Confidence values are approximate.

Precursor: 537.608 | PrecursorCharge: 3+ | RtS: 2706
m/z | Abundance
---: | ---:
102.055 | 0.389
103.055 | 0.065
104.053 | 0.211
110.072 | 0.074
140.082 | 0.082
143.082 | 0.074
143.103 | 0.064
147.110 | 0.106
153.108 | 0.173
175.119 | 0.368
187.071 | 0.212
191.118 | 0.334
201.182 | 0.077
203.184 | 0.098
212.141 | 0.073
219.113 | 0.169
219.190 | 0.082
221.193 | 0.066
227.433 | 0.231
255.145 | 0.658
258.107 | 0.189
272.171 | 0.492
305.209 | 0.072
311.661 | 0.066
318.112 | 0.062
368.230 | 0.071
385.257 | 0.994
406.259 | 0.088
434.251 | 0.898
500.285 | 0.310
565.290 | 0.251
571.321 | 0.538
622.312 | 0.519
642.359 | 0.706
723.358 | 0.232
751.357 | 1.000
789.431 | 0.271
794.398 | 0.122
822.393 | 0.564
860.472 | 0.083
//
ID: (itraq8)-EMGEAFAADIPR
Reliability: firm
Chemical formula: C63[13C]7H111N18[15N]O22S
Theoretical neutral mass: 1609.8077 Da
Cleavages seen: 11 of 11
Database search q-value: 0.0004
Measured neutral mass: 1609.802 Da
Order not shown by the fragments: none
Fragment annotation:
175.119,y1
272.171,y2
385.257,y3
500.285,y4
571.321,y5
642.359,y6
789.431,y7
860.472,y8
434.251,b1
565.290,b2
622.312,b3
751.357,b4
822.393,b5
255.145,y2-NH3
368.230,y3-NH3
406.259,a1
794.398,a5
143.082,int AA
187.071,int GE
191.118,int AF-CO
219.113,int AF
258.107,int GEA
318.112,int MGE
102.055,E immonium
104.053,M immonium

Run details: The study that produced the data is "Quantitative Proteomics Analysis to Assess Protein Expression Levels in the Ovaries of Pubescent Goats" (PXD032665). Taxon: Capra hircus. Conditions of this sample: strain: Anhui white goat; material: ovary; itraq mix: prepubertal and pubertal ovaries. Proteins were digested with trypsin. The instrument was Q Exactive HF.